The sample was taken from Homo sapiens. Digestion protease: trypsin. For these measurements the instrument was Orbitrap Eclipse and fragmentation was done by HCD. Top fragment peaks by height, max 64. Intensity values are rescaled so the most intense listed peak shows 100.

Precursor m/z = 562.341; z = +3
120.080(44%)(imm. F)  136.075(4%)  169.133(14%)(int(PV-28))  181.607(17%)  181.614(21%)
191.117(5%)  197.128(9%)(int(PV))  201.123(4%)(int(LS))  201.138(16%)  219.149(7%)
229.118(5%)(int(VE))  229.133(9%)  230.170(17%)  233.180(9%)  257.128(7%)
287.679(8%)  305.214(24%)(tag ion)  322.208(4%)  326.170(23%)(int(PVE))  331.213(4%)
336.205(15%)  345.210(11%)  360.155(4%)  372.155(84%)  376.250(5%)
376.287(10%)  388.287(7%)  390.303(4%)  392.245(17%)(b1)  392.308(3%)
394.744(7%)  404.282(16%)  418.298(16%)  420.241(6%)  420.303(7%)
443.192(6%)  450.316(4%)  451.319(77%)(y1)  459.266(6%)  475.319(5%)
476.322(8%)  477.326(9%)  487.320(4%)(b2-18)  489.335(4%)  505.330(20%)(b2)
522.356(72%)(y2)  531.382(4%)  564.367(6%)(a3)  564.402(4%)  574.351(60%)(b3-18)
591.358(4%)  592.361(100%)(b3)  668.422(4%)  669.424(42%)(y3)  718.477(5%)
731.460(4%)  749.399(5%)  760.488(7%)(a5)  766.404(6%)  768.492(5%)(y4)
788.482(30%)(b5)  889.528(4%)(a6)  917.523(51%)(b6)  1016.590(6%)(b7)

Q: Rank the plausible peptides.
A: [+304.2071]-SLSPVEVFAK[+304.2071]
Chance of being right: 99%

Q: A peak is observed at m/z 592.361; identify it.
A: The peak at m/z 592.361 is b3: the first 3 residues (SLS), charge 1+.

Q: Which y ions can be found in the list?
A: y1, y2, y3 and y4.

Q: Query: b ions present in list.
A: b1, b2, b3, b5, b6 and b7.